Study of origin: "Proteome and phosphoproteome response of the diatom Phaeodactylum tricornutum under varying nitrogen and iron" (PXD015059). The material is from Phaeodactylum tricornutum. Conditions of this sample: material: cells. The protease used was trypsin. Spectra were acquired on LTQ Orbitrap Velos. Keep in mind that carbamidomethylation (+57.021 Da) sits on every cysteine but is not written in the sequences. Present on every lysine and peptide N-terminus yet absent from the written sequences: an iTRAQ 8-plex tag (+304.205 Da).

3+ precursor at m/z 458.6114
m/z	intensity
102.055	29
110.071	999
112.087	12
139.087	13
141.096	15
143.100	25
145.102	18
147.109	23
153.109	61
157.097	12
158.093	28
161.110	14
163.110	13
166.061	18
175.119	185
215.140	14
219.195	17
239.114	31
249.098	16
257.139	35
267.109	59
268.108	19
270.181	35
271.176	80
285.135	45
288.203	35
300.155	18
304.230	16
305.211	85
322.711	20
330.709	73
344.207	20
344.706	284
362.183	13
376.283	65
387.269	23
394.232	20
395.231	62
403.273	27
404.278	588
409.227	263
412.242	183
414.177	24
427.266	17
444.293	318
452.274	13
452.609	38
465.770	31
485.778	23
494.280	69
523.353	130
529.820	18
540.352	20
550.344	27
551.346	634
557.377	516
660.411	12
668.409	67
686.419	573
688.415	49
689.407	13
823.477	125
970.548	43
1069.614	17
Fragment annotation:
| m/z | ion |
|---|---|
| 175.119 | y1+ |
| 288.203 | y2+ |
| 387.269 | y3+ |
| 444.293 | y4+ |
| 557.377 | y5+ |
| 686.419 | y6+ |
| 823.477 | y7+ |
| 412.242 | y7++ |
| 970.548 | y8+ |
| 485.778 | y8++ |
| 404.278 | b1+ |
| 551.346 | b2+ |
| 688.415 | b3+ |
| 344.706 | b3++ |
| 409.227 | b4++ |
| 465.770 | b5++ |
| 494.280 | b6++ |
| 158.093 | y1-NH3+ |
| 271.176 | y2-NH3+ |
| 427.266 | y4-NH3+ |
| 540.352 | y5-NH3+ |
| 668.409 | y6-H2O+ |
| 376.283 | a1+ |
| 523.353 | a2+ |
| 660.411 | a3+ |
| 452.609 | parent-H2O+++ |
| 157.097 | internal-GV |
| 239.114 | internal-HE-CO |
| 249.098 | internal-HE-H2O |
| 257.139 | internal-FH-CO |
| 267.109 | internal-HE |
| 270.181 | internal-LGV |
| 285.135 | internal-FH |
| 300.155 | internal-ELG |
| 414.177 | internal-FHE |
| 102.055 | immonium E |
| 110.071 | immonium H |
| 112.087 | immonium R-NH3 |
| 305.211 | cleaved tag |
Top hit: VFHELGVLR
Estimated confidence: 0.99
Modified residues: only the fixed ones
Matched intensity: 91%
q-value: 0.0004
From protein: AAA+ ATPase domain-containing protein (PTTT1_LOCUS54, A0A8J9WY71)
Protein positions: 87-95
Organism: Phaeodactylum tricornutum
Neutral mass: 1372.812 Da